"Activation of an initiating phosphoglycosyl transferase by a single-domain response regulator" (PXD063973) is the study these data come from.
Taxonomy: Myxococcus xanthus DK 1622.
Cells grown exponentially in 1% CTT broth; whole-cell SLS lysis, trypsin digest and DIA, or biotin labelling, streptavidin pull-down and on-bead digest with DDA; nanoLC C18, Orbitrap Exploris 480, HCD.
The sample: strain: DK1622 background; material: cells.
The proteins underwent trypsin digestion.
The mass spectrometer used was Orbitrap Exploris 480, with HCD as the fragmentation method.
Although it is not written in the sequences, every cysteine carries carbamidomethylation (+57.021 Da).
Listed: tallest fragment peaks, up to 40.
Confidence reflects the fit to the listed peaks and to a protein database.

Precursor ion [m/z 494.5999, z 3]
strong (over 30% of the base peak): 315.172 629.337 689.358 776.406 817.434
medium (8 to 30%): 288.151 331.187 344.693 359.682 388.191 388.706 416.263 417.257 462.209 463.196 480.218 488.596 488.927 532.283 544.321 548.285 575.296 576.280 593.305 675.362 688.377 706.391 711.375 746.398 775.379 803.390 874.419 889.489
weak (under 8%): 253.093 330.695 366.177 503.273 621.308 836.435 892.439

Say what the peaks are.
{"y3": 417.26, "y4": 532.28, "y5": 629.34, "y5²⁺": 315.17, "y6": 776.41, "y6²⁺": 388.71, "y7": 889.49, "b4": 480.22, "b5": 593.31, "b6": 706.39, "b4-H2O": 462.21, "b4-NH3": 463.20, "b5-H2O": 575.30, "b5-NH3": 576.28, "b5-H2O²⁺": 288.15, "b6-H2O": 688.38, "b6-NH3": 689.36, "b6-H2O²⁺": 344.69, "b7-NH3": 836.44, "parent-H2O³⁺": 488.60, "parent-NH3³⁺": 488.93, "int. DH": 253.09, "int. DHI": 366.18}

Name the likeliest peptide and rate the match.
  QVDHIIFPDNKR (99%)